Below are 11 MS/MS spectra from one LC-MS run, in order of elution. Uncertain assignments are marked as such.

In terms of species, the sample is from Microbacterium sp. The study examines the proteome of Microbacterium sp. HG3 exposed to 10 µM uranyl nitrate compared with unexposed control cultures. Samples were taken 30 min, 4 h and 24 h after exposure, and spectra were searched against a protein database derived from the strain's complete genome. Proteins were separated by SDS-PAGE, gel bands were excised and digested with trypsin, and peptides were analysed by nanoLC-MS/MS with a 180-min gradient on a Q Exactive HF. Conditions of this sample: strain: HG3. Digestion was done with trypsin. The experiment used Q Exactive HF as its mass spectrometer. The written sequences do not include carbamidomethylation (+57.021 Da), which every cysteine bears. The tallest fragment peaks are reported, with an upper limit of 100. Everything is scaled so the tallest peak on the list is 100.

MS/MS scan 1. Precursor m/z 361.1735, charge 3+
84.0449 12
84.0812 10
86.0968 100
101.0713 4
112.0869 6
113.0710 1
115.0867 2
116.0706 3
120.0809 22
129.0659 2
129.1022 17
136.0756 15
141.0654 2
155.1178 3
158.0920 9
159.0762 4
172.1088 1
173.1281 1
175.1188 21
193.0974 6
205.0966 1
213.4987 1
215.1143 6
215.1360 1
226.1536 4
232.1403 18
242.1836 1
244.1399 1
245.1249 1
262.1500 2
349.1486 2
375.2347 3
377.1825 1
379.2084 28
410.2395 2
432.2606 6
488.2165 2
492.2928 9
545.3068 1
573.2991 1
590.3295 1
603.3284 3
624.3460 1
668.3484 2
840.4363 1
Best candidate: no peptide assigned

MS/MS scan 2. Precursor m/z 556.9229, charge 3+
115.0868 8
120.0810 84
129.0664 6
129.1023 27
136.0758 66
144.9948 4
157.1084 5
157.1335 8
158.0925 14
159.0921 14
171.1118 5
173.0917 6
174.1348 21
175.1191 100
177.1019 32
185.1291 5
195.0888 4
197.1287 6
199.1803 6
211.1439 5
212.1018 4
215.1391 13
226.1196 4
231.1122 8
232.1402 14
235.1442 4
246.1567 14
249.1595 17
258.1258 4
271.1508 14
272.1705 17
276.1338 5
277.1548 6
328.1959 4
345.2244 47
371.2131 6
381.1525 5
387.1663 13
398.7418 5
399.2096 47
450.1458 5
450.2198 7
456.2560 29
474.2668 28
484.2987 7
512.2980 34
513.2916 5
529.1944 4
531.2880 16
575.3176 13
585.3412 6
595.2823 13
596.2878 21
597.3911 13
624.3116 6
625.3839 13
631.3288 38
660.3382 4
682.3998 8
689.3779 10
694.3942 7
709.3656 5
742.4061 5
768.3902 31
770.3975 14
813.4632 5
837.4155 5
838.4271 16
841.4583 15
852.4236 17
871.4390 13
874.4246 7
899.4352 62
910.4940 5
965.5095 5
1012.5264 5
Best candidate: no reliable match

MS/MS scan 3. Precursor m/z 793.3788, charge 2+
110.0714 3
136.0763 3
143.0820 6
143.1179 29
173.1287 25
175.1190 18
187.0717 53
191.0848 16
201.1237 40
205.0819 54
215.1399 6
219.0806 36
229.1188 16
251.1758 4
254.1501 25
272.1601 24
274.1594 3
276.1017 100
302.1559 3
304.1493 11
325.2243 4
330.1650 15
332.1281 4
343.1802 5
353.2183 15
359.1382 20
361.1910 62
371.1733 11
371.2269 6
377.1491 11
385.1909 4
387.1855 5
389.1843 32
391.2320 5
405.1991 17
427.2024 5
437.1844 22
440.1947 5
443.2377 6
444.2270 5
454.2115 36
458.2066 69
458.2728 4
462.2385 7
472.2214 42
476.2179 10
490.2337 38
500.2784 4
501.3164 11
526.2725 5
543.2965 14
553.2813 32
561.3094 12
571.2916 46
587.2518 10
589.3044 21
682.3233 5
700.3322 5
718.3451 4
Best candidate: not identified

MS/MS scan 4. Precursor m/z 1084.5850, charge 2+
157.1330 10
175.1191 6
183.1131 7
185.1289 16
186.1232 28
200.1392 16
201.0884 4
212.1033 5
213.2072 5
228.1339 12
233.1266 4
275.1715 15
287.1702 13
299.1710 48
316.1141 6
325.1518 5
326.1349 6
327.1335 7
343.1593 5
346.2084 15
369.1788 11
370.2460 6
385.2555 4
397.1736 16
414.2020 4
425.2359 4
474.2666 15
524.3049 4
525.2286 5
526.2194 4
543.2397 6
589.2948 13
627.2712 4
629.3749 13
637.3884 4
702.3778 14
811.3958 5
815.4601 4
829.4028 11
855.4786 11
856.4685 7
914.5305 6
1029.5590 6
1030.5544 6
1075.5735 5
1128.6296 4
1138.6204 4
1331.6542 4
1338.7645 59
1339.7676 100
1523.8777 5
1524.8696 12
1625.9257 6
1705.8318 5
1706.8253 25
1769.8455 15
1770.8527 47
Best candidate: unassigned
A peptide near this m/z would explain some peaks: QVDAETGKPLVDVILDQAGAK/2 at m/z 1084.09, with b_2+ 228.1339, y_3+ 275.1715, b_3+ 343.1593, y_4+ 346.2084, y_5+ 474.2666, b_5+ 543.2397, y_6+ 589.2948, y_7+ 702.3778, y_8+ 815.4601, b_8+ 829.4028, y_9+ 914.5305, y_10+ 1029.5590, y_11+ 1128.6296, y_13+ 1338.7645, y_15+ 1523.8777

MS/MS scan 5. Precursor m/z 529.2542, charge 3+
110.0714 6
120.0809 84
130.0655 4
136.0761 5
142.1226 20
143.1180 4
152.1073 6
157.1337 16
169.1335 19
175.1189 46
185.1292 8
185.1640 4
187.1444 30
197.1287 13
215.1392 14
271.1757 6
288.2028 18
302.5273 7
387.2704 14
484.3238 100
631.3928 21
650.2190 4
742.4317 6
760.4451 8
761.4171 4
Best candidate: unidentified

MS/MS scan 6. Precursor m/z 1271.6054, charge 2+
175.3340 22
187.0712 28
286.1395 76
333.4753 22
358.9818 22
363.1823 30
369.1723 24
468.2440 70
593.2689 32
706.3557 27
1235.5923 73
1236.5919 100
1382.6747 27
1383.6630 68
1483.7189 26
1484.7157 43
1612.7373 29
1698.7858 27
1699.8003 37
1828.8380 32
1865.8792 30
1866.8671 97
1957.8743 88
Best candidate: none found

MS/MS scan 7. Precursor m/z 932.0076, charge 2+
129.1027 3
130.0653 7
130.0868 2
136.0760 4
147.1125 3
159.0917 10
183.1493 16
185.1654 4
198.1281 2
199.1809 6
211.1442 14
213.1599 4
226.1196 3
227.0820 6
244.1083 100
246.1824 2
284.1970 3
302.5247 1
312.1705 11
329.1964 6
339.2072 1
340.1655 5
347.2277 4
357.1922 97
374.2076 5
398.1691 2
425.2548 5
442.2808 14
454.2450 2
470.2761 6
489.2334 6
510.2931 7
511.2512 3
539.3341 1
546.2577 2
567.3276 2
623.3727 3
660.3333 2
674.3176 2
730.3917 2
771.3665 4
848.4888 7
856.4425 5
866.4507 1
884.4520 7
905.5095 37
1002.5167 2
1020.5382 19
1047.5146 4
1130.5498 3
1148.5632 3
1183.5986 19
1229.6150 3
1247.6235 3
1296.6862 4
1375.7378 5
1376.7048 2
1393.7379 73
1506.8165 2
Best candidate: WGLIPLYNGPQIYTVK selected as M+1
Certainty: very likely, 90%
Also possible: none close
Explained intensity: 61%
Bond coverage: 11 of 15
Residues whose order the peaks leave open: W1-G2, L6-N8, P10-Q11
What each peak is:
| m/z | ion |
|---|---|
| 147.1125 | y_1+ |
| 246.1824 | y_2+ |
| 347.2277 | y_3+ |
| 510.2931 | y_4+ |
| 623.3727 | y_5+ |
| 848.4888 | y_7+ |
| 905.5095 | y_8+ |
| 244.1083 | b_2+ |
| 357.1922 | b_3+ |
| 470.2761 | b_4+ |
| 567.3276 | b_5+ |
| 129.1027 | y_1-H2O+ |
| 130.0868 | y_1-NH3+ |
| 1002.5167 | y_9-NH3+ |
| 1375.7378 | y_12-NH3+ |
| 329.1964 | a_3+ |
| 442.2808 | a_4+ |
| 539.3341 | a_5+ |
| 183.1493 | int IP-CO |
| 211.1442 | int IP |
| 226.1196 | int PQ |
| 284.1970 | int GLI |
| 374.2076 | int PLY |
| 136.0760 | immonium Y |
| 159.0917 | immonium W |

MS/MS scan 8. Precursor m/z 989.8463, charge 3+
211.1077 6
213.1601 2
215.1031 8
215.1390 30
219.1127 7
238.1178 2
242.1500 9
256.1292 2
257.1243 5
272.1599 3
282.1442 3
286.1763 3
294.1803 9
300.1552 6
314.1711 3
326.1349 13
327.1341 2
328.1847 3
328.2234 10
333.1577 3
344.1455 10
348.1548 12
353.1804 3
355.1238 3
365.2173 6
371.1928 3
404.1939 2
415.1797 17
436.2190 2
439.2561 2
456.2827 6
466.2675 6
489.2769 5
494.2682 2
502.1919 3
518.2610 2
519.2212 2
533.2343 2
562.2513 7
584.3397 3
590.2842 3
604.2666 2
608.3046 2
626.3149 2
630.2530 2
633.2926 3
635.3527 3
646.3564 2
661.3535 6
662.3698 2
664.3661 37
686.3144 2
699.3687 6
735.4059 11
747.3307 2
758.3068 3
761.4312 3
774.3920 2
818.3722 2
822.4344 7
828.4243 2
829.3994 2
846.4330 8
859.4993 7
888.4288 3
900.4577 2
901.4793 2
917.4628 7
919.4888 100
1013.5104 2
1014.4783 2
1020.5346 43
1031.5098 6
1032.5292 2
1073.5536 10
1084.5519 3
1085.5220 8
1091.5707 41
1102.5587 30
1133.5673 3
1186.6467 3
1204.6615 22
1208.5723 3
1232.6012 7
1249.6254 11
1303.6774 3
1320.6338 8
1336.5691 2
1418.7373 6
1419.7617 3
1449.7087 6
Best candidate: unknown
A peptide near this m/z would explain some peaks: TLIQQDFANAFAEVDVIATPSAPTTAFK/3 at m/z 989.51, with b_2+ 215.1390, y_2+ 294.1803, b_3+ 328.2234, y_3+ 365.2173, b_4+ 456.2827, y_4+ 466.2675, b_5+ 584.3397, y_6+ 664.3661, b_6+ 699.3687, y_7+ 735.4059, y_8+ 822.4344, b_7+ 846.4330, y_9+ 919.4888, y_10+ 1020.5346, b_9+ 1031.5098, y_11+ 1091.5707, b_10+ 1102.5587, y_12+ 1204.6615, b_11+ 1249.6254, b_13+ 1449.7087

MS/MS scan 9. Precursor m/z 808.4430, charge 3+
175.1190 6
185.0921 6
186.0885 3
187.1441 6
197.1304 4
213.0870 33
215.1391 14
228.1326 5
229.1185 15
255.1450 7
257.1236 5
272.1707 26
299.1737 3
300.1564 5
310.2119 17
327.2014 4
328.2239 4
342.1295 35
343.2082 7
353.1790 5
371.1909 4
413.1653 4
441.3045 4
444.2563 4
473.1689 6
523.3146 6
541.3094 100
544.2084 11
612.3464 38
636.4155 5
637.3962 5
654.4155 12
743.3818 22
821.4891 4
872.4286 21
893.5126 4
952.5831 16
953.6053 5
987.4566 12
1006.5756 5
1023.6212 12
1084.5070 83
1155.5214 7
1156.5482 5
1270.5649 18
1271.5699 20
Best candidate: unidentified

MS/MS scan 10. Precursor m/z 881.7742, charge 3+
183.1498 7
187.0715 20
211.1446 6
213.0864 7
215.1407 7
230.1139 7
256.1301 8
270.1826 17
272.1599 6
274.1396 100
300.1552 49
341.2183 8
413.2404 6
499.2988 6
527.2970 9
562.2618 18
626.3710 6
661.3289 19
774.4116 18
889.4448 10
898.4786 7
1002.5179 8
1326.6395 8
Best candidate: unknown

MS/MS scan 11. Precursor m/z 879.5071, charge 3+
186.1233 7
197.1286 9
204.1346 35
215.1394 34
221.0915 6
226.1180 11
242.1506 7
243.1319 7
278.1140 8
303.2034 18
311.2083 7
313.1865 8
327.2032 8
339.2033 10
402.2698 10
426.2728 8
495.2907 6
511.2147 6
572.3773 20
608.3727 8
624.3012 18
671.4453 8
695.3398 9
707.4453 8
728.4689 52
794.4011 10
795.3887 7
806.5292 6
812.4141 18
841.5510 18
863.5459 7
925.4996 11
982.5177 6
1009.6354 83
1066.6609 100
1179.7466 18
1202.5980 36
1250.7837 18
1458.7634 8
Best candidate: unknown